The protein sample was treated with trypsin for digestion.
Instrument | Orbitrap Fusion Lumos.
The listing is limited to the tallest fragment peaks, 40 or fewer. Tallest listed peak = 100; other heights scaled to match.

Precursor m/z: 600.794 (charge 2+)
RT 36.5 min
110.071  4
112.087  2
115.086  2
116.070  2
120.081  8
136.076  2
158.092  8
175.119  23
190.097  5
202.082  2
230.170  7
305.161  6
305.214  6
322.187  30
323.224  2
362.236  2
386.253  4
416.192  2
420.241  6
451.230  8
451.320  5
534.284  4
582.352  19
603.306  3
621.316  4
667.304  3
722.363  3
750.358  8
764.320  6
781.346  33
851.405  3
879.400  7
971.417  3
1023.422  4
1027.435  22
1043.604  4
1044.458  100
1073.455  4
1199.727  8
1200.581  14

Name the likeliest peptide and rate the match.
[TMTpro]-DNSEEFR
Match confidence: 99%
Next best: nothing close

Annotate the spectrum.
| m/z | ion |
|---|---|
| 781.346 | y6 |
| 322.187 | y2 |
| 175.119 | y1 |
| 1200.581 | precursor |
| 158.092 | y1-NH3 |
| 120.081 | immonium F |
| 750.358 | b4 |
| 451.230 | y3 |
| 879.400 | b5 |
| 764.320 | y6-NH3 |
| 305.161 | y2-NH3 |
| 420.241 | b1 |
| 305.214 | cleaved tag |
| 621.316 | b3 |
| 534.284 | b2 |
| 667.304 | y5 |
| 851.405 | a5 |
| 722.363 | a4 |
| 603.306 | b3-H2O |
| 202.082 | internal-NS |
| 112.087 | immonium R-NH3 |

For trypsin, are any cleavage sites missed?
Missed cleavages: none.

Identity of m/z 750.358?
Peak m/z 750.358 -> b4: the first 4 residues (DNSE), charge 1+.

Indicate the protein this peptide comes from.
Ataxin-2-like protein (Atxn2l, Q7TQH0), residues 282 to 288.